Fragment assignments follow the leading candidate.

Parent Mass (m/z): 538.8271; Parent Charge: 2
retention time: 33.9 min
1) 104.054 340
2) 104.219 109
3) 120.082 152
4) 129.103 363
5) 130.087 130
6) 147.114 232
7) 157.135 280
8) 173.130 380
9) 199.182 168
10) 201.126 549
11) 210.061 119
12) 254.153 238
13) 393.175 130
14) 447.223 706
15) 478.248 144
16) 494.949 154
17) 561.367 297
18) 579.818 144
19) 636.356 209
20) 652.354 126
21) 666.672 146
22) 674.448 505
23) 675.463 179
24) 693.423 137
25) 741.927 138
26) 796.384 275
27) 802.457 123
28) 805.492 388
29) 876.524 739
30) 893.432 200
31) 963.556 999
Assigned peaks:
y1 +K: 147.114
y5: 561.367
y6 +L: 674.448
y7 +M: 805.492
y8 +A: 876.524
y9 +S: 963.556
b2 +IS: 201.126
y1-18: 129.103
y1-17: 130.087
b3-18: 254.153
a2: 173.130
immonium M: 104.054
Leading candidate: ISAMLTSLLK (99%)
Molecular formula: C48H89N11O14S; Calculated monoisotopic mass: 1075.6311 Da; Error: +7.9 ppm; Intensity explained: 59%; Bond coverage: 6 of 9; Protein: histidine kinase (C3Y92_09420, A0A4P6I0Z9); Residues: 306-315; Neutral mass: 1075.640 Da; Residues whose order the peaks leave open: T6-L9

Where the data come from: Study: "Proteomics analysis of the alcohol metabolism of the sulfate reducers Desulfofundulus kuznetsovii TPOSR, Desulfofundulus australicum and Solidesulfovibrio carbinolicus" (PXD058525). Sample conditions: material: cells; genotype: wild type; treatment: electron donor: ethanol; dose: 20 mM; medium: sulfate basal medium with cobalt and vitamin B12; time: mid-exponential phase. Proteins were subjected to digestion with trypsin. The instrument was Orbitrap Exploris 480, and the fragmentation method was HCD.